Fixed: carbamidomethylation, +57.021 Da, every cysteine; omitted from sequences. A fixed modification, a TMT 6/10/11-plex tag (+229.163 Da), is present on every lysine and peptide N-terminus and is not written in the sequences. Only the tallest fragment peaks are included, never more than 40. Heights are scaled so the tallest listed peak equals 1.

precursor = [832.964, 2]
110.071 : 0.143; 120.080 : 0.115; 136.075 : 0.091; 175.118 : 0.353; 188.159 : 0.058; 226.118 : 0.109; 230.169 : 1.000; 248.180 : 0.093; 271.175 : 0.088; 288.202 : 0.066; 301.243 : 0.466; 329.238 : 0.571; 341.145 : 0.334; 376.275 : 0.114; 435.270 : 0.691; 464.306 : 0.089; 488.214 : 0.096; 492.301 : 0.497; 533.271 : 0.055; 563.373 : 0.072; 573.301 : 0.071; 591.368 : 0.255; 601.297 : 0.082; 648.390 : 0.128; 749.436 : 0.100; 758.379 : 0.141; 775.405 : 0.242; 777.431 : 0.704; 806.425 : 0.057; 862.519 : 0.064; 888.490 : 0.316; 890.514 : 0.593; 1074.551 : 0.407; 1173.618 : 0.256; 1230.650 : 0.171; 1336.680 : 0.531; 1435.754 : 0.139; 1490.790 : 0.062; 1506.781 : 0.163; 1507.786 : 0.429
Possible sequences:
- VYVGELPQDFLR | 99%
Formula: C75[13C]4H122N17[15N]O21 | Calculated monoisotopic mass: 1663.9136 Da | Explained intensity: 87% | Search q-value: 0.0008 | Protein match: Toll interacting protein (TOLLIP, A0ABI7W756) | Protein positions: 12-23 | Neutral mass: 1663.913 Da
Identified fragments:
110.071 : 0.143 ?; 120.080 : 0.115 Imm-F; 136.075 : 0.091 Imm-Y; 175.118 : 0.353 y1; 188.159 : 0.058 ?; 226.118 : 0.109 PQ internal; 230.169 : 1.000 cleaved tag; 248.180 : 0.093 ?; 271.175 : 0.088 y2-NH3; 288.202 : 0.066 y2; 301.243 : 0.466 a1; 329.238 : 0.571 b1; 341.145 : 0.334 PQD internal; 376.275 : 0.114 ?; 435.270 : 0.691 y3; 464.306 : 0.089 a2; 488.214 : 0.096 PQDF internal; 492.301 : 0.497 b2; 533.271 : 0.055 y4-NH3; 563.373 : 0.072 a3; 573.301 : 0.071 ?; 591.368 : 0.255 b3; 601.297 : 0.082 PQDFL internal; 648.390 : 0.128 b4; 749.436 : 0.100 a5; 758.379 : 0.141 y6-NH3; 775.405 : 0.242 y6; 777.431 : 0.704 b5; 806.425 : 0.057 ?; 862.519 : 0.064 a6; 888.490 : 0.316 y7; 890.514 : 0.593 b6; 1074.551 : 0.407 y9; 1173.618 : 0.256 y10; 1230.650 : 0.171 b9; 1336.680 : 0.531 y11; 1435.754 : 0.139 ?; 1490.790 : 0.062 b11; 1506.781 : 0.163 ?; 1507.786 : 0.429 ?

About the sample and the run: Derived from Felis catus. Cleaved with trypsin. Instrument | Orbitrap Fusion Lumos.